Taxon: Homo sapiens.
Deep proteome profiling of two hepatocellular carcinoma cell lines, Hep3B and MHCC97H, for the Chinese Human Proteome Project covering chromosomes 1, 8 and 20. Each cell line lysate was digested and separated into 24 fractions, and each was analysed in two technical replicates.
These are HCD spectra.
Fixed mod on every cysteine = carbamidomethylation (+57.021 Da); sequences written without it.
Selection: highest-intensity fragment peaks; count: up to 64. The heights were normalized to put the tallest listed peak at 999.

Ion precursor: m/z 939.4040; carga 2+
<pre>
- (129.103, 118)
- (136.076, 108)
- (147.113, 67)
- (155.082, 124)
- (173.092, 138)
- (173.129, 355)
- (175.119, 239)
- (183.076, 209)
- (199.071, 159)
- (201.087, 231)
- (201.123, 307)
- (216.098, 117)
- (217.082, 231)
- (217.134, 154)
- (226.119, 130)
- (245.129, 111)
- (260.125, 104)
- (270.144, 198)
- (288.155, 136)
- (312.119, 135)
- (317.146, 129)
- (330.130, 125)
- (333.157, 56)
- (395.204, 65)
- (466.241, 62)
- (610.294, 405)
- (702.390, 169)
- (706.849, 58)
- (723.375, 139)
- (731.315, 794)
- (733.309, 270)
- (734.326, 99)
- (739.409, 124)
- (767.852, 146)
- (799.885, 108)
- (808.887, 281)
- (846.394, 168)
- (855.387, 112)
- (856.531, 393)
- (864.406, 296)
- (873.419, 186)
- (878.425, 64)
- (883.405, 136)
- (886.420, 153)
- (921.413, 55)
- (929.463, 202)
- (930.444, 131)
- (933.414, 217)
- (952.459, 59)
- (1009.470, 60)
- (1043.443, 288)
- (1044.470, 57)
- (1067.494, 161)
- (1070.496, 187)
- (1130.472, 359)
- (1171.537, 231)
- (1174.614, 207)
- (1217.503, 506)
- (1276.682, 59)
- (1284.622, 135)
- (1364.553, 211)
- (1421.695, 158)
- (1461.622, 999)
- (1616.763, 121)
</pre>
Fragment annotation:
y1 +R	175.119
y3 +GY	395.204
y4 +A	466.241
y6 +GS	610.294
y7 +I	723.375
y8 +C	883.405
y9 +C	1043.443
y10 +S	1130.472
y11 +S	1217.503
y13 +PF	1461.622
y13++	731.315
b2 +SL	201.123
b3 +S	288.155
b3-H2O	270.144
a2	173.129
int. SE-H2O	199.071
int. GSA	216.098
int. SE	217.082
int. PF-CO	217.134
int. PF	245.129
imm Y	136.076
Peptide matches:
1. SLSEPFSSCCIGSAGYR	strong, 90%
Modifications: only the fixed ones; Source protein: Neurobeachin-like protein 2 (NBEAL2, Q6ZNJ1); Protein positions: 714-730; Protein's organism: Homo sapiens; Residues whose order the peaks leave open: S1-L2, P5-F6, G12-S13, G15-Y16